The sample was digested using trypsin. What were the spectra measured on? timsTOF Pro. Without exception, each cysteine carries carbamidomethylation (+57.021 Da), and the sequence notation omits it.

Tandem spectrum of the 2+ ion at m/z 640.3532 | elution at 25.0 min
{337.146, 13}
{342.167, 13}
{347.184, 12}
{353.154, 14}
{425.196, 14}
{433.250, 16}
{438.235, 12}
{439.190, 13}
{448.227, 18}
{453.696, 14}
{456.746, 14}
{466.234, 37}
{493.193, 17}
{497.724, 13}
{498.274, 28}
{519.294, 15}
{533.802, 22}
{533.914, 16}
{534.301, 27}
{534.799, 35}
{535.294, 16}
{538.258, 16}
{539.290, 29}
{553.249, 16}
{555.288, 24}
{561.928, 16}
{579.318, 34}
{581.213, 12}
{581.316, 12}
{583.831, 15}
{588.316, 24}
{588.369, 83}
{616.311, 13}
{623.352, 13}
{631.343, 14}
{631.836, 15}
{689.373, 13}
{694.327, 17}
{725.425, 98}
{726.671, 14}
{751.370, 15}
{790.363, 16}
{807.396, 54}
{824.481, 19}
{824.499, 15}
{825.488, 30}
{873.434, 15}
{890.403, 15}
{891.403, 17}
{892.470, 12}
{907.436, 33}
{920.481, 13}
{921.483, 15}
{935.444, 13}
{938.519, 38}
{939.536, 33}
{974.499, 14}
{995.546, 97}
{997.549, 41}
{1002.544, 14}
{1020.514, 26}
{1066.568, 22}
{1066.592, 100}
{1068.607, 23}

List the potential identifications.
{"NVAGNVHGGTILK": "high"}

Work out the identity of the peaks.
y(6) at 588.37; y(7) at 725.43; y(8) at 824.50; y(10) at 995.55; y(10)^2 at 498.27; y(11) at 1066.59; y(11)^2 at 533.80; b(6) at 555.29; b(10) at 907.44; b(11) at 1020.51; b(5)-17 at 439.19; b(6)-17 at 538.26; b(10)-17 at 890.40; parent-18^2 at 631.34; parent-17^2 at 631.84; int HGGT at 353.15; y(11)^2 isotope at 534.30; y(11)^2 2nd isotope at 534.80

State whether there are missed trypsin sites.
No missed cleavages.

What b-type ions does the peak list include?
b6, b10 and b11.

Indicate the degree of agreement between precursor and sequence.
Against the calculated m/z of 640.3595, the error is -9.8 ppm.

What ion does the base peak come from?
The signal at m/z 1066.592 is annotated y(11): the last 11 residues (AGNVHGGTILK), charge 1+.